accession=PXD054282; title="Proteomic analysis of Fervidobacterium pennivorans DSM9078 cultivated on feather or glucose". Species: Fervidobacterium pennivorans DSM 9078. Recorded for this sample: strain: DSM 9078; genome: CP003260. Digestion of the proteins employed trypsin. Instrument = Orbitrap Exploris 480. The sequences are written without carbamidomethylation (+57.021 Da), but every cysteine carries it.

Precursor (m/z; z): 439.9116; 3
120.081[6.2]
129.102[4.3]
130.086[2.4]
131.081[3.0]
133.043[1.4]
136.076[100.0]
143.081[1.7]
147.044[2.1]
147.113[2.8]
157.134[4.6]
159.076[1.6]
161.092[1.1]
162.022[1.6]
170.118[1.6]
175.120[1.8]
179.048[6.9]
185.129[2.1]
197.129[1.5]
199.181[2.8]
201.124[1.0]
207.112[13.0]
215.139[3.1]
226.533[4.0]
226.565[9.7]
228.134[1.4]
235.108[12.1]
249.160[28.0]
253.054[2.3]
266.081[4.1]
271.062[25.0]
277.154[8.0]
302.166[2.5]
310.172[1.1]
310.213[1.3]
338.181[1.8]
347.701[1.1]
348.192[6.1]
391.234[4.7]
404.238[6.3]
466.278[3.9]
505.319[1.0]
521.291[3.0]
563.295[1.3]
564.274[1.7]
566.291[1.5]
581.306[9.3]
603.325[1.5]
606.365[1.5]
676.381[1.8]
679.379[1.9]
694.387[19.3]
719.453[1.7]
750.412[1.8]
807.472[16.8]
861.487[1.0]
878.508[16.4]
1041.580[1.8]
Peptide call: YLYALIDRYK (99%)
Modifications: none | Molecular formula: C64H96N14O16 | Precursor error: +0.1 ppm | Matched intensity: 72% | Cleavages seen: 8 of 9 | Protein: S-layer protein (Ferpe_0779, H9UBK3) | Residues: 75-84 | Taxon: Fervidobacterium pennivorans | Measured neutral mass: 1316.713 Da | Residues whose order the peaks leave open: Y1-L2
Ions assigned: [(147.11, "y1"), (310.17, "y2"), (466.28, "y3"), (581.31, "y4"), (694.39, "y5"), (347.70, "y5^2"), (807.47, "y6"), (404.24, "y6^2"), (878.51, "y7"), (1041.58, "y8"), (521.29, "y8^2"), (277.15, "b2"), (129.10, "y1-18"), (130.09, "y1-17"), (563.30, "y4-18"), (564.27, "y4-17"), (676.38, "y5-18"), (861.49, "y7-17"), (249.16, "a2"), (157.13, "internal-AL-28"), (185.13, "internal-AL"), (207.11, "internal-YA-28"), (235.11, "internal-YA"), (348.19, "internal-LYA"), (136.08, "imm(Y)")]